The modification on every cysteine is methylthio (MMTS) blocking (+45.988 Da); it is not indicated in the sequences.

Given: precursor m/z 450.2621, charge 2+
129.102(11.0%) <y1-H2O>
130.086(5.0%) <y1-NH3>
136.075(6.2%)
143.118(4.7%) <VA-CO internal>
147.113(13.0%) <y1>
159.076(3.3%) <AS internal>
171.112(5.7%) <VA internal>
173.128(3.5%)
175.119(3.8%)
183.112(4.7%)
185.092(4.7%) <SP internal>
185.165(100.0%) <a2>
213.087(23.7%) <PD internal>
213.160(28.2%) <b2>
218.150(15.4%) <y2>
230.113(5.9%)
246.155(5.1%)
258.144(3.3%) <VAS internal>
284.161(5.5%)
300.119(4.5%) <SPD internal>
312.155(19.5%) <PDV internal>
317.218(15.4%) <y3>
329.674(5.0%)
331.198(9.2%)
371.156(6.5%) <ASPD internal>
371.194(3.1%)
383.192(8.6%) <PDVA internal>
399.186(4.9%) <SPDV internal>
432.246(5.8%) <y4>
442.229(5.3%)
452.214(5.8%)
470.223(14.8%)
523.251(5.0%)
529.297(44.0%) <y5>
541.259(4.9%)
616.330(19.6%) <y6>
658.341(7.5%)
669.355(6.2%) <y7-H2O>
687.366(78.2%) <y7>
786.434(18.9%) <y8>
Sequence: IVASPDVAK (secure)
Chemical formula: C40H70N10O13
Precursor error: -3.0 ppm
Share of listed intensity explained: 83%
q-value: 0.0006
Species: Marchantia polymorpha
Neutral mass: 898.510 Da
Cleavage: one end was not made by the enzyme

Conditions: In terms of species, the sample is from Marchantia polymorpha. Enzyme: trypsin. Tandem mass spectra were obtained on Orbitrap Exploris 480 by means of HCD fragmentation.